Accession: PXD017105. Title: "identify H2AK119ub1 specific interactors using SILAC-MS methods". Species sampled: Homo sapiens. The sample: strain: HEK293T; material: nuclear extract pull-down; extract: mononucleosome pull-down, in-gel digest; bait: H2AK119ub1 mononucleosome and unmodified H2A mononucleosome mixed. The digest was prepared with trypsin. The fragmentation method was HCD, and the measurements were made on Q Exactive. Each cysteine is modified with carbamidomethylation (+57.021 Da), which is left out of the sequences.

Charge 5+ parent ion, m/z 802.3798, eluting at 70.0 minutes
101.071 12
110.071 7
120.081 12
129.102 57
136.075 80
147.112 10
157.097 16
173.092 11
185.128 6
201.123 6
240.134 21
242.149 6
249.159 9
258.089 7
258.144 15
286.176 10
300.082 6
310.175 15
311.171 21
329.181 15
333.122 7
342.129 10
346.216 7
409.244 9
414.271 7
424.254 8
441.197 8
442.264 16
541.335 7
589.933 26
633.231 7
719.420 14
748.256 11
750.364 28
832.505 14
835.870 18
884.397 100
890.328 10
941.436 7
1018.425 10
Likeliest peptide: GVTALVSDAIHNDLQDDSLYLPPCYDDAAKPEDVYK 0.90
Calculated monoisotopic mass: 4006.8782 Da; Bonds covered: 11 of 35; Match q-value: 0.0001; Protein's organism: Homo sapiens; Measured neutral mass: 4006.863 Da
Annotated peaks: y(15)^2 = 884.397; immonium Y = 136.075; a(2) = 129.102; y(6) = 750.364; y(15)^3 = 589.933; b(4)-18 = 311.171; b(3)-18 = 240.134; y(14)^2 = 835.870; b(5) = 442.264; b(2) = 157.097; b(3) = 258.144; b(4) = 329.181; y(2) = 310.175; immonium Q = 101.071; internal TA = 173.092; internal PPCYDD = 748.256; y(1) = 147.112; internal TAL = 286.176; internal PED = 342.129; y(3) = 409.244; b(5)-18 = 424.254; internal PEDV = 441.197; a(5) = 414.271; immonium H = 110.071; internal PPCYD = 633.231; b(6) = 541.335; internal PC = 258.089; internal AL = 185.128; internal VT = 201.123; internal LQ = 242.149